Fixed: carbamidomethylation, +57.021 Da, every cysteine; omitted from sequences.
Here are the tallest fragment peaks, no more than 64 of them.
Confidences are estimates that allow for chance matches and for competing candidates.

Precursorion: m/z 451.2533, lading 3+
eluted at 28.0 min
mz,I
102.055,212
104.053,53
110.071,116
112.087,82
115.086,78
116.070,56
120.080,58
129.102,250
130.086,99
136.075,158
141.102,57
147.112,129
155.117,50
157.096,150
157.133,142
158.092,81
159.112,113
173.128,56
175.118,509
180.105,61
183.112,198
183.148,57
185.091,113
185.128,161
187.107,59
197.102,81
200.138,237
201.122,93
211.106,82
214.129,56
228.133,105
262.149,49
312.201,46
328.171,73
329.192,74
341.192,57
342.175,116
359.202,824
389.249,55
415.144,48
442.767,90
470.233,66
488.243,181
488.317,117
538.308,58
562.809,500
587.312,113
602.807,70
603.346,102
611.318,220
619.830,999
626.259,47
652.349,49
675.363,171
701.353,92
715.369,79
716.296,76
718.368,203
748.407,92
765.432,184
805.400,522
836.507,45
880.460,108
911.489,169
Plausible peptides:
1. LNGRPINVEPSR | firm, 99%
Mods: none
Chemical formula: C57H98N20O18
Monoisotopic mass: 1350.7368 Da
Mass error: +0.9 ppm
Protein: RNA binding motif protein 4.3 (LOC115589474, A0A671XUQ8)
Residues: 60-71
Species: Sparus aurata
Stretches of unproven order: G3-R4
Assigned peaks: 175.12: y1 | 262.15: y2 | 359.20: y3 | 180.11: y3(2+) | 488.24: y4 | 587.31: y5 | 701.35: y6 | 911.49: y8 | 562.81: y10(2+) | 619.83: y11(2+) | 228.13: b2 | 538.31: b5 | 765.43: b7 | 158.09: y1-NH3 | 341.19: y3-H2O | 342.18: y3-NH3 | 470.23: y4-H2O | 611.32: y11-NH3(2+) | 211.11: b2-NH3 | 748.41: b7-NH3 | 200.14: a2 | 157.10: int(PS-CO) | 185.09: int(PS) | 214.13: int(GR) | 328.17: int(NGR) | 102.06: imm E | 112.09: imm R-NH3

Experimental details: Sample: Sparus aurata. The digesting enzyme was trypsin. Source instrument: Q Exactive.